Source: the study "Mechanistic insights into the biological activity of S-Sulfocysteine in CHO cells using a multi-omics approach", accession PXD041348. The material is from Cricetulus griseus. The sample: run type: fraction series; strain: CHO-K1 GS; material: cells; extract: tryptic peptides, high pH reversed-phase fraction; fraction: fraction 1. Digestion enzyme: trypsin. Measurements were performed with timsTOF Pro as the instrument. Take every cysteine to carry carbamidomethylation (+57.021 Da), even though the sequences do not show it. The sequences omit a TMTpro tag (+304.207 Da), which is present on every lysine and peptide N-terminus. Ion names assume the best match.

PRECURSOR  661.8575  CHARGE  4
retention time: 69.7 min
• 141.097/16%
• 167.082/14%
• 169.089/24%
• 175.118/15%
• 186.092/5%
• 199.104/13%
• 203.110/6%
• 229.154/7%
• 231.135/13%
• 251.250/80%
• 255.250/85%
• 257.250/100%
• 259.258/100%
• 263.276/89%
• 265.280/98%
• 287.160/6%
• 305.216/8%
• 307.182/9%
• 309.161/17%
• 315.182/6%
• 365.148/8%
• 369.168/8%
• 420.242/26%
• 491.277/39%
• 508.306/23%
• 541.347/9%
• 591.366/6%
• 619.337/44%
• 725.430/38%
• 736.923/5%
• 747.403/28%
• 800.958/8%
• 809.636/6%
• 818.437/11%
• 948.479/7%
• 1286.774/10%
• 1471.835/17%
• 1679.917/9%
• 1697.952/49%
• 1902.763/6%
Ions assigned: 175.118 -> y_1 +R, 541.347 -> y_5, 725.430 -> y_7 +PS, 1286.774 -> y_9 +EK, 1471.835 -> y_11 +GQ, 800.958 -> y_12 2+ +E, 1697.952 -> y_13 +P, 420.242 -> b_1 +D, 491.277 -> b_2 +A, 619.337 -> b_3 +Q, 747.403 -> b_4 +Q, 818.437 -> b_5 +A, 1679.917 -> y_13-H2O, 305.216 -> cleaved tag
Call: DAQQAEPEGQEKPSPAVVR (confidence 99%)
Modified residues: only the fixed ones | Share of listed intensity explained: 29% | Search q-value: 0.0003 | Protein: Protein PRRC2C isoform X2 (Prrc2c, A0A9J7JSD1) | Residues: 2100-2118 | Organism: Cricetulus griseus | Neutral mass: 2643.401 Da | Residues whose order the peaks leave open: G9-Q10, E11-K12, P13-S14, P15-V18